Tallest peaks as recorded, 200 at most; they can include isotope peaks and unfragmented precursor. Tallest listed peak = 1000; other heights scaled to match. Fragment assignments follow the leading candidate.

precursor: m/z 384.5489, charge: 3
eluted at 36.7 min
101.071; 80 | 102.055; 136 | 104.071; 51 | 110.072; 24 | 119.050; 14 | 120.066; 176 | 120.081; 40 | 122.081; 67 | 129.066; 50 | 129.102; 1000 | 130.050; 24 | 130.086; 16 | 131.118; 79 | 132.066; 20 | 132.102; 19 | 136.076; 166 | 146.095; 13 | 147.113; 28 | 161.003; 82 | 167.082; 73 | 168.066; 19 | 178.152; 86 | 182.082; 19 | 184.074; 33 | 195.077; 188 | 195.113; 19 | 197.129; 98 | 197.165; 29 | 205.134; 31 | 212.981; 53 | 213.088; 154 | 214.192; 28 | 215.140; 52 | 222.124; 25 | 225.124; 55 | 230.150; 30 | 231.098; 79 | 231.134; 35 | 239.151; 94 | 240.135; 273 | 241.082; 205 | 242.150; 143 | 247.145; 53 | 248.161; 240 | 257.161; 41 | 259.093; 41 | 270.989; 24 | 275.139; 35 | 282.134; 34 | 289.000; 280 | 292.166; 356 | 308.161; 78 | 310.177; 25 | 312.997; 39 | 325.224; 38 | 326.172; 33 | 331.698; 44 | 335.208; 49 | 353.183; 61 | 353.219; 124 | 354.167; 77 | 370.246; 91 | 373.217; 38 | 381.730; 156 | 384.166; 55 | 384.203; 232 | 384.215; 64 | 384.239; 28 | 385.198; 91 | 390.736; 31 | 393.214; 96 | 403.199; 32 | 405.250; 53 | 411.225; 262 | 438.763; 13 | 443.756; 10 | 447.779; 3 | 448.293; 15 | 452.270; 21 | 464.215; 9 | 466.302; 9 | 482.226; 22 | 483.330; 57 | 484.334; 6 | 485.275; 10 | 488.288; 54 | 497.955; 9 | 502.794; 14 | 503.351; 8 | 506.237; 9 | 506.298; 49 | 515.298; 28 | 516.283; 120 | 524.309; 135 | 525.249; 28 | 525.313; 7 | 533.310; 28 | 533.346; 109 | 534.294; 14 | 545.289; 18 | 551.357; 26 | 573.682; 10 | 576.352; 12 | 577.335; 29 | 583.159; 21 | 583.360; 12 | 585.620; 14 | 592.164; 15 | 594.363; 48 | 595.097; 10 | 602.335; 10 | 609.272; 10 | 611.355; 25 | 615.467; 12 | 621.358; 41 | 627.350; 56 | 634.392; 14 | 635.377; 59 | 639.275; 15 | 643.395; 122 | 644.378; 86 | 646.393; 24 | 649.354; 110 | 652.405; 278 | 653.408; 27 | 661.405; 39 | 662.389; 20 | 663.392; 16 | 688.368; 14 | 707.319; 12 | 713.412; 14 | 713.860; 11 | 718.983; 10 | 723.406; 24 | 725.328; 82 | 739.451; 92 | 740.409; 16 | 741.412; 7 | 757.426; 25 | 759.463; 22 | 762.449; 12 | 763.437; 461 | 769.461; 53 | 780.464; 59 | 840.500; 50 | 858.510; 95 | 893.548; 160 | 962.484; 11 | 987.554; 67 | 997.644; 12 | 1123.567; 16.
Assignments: 101.07 (immonium Q), 102.06 (a1), 120.07 (y1), 136.08 (immonium Y), 230.15 (y2-H2O), 231.10 (a2), 231.13 (y2-NH3), 241.08 (b2-H2O), 248.16 (y2), 259.09 (b2), 354.17 (b3-H2O), 370.25 (LQK internal), 381.73 (y6-H2O^2), 390.74 (y6^2), 393.21 (y3-H2O), 405.25 (KIY internal), 411.23 (y3), 438.76 (y7-NH3^2), 482.23 (b4-H2O), 483.33 (LQKI internal), 484.33 (LQKI internal 13C), 502.79 (y8-H2O^2), 506.30 (y4-H2O), 524.31 (y4), 525.31 (y4 13C), 533.31 (QKIY internal), 533.35 (KIYK internal), 634.39 (y5-H2O), 635.38 (y5-NH3), 652.41 (y5), 653.41 (y5 13C), 723.41 (b6-H2O), 762.45 (y6-H2O), 763.44 (y6-NH3), 780.46 (y6), 893.55 (y7)
Likeliest peptide: EELQKIYKT
Conf.: 0.99
Modifications: none
Formula: C52H86N12O17
Precursor mass error: +1.3 ppm
Share of listed intensity explained: 35%
Cleavages seen: 7 of 8
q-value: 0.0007
Neutral mass: 1150.625 Da
Residues whose order the peaks leave open: none

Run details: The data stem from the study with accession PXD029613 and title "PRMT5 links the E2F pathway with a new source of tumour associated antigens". This sample is of Homo sapiens origin. The sample: strain: HCT116; material: colon cancer cells. The peptides went into the measurement without being digested by a protease. MS used: Orbitrap Fusion Lumos.